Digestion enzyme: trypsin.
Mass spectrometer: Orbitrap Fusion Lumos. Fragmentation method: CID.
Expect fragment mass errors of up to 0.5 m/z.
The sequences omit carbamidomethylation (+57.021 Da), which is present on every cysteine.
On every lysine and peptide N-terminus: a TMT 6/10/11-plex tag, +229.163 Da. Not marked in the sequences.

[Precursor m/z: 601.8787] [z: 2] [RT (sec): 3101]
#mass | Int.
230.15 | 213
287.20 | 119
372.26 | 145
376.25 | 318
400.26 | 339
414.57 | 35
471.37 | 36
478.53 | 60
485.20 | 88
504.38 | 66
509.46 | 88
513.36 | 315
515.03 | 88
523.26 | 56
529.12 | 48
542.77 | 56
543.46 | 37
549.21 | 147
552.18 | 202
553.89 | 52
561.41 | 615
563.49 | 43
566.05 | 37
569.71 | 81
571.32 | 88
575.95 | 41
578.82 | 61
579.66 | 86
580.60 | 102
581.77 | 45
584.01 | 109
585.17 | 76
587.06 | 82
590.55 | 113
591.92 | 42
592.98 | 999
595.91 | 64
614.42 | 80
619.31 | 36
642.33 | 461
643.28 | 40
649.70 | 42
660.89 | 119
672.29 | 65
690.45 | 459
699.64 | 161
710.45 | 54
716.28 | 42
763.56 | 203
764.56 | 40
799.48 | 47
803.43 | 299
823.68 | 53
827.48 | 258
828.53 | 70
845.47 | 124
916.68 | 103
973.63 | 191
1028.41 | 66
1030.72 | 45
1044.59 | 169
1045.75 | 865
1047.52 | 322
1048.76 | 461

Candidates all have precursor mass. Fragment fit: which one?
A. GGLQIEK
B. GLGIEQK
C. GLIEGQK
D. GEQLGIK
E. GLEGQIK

GLIEGQK, choice C.

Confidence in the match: 99%
Peaks accounted for: 287.20 [b1], 372.26 [a2], 376.25 [y1], 400.26 [b2], 504.38 [y2], 513.36 [b3], 561.41 [y3], 592.98 [parent-H2O^2], 614.42 [a4], 642.33 [b4], 643.28 [b4 M+1], 672.29 [y4-H2O], 690.45 [y4], 799.48 [a6], 803.43 [y5], 827.48 [b6], 828.53 [b6 M+1], 916.68 [y6]